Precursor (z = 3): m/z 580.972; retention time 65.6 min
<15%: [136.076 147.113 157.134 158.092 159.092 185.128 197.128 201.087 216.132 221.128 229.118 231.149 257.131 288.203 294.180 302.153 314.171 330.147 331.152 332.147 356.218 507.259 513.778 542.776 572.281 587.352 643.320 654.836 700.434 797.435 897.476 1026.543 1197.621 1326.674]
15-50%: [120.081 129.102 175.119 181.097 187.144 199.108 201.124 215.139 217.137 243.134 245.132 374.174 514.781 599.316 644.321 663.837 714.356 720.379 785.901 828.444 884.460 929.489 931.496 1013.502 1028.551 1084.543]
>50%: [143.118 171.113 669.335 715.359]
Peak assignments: a2 (143.118), y5 (669.335), b2 (171.113), internal ML-CO (217.137), y9 (1084.543), internal LE (243.134), y7 (884.460), y1 (175.119), internal LE-CO (215.139), internal ML (245.132), internal MLE (374.174), y8 (1013.502), y12^2 (720.379), y13^2 (785.901), y10^2 (599.316), y11^2 (663.837), Imm-F (120.081), internal SK (216.132), y10 (1197.621), Imm-Y (136.076), y4 (572.281), y9^2 (542.776), y11-H2O^2 (654.836), b3 (302.153), internal LA (185.128), y6 (797.435), internal LEL (356.218), internal LA-CO (157.134), y11 (1326.674), y8^2 (507.259), internal ELA (314.171), internal AE (201.087), y1-NH3 (158.092)
Possible peptides: {"AVMLELAESKPSFYR": 0.99}
Cleavages seen: 11 of 14 | Protein's organism: Myxococcus xanthus | Stretches of unproven order: A1-V2, S12-Y14

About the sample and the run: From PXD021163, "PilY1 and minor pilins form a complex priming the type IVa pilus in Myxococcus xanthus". The material is from Myxococcus xanthus DK 1622. Conditions of this sample: strain: DK1622 derivative. The digest was prepared with trypsin. Which instrument? Q Exactive.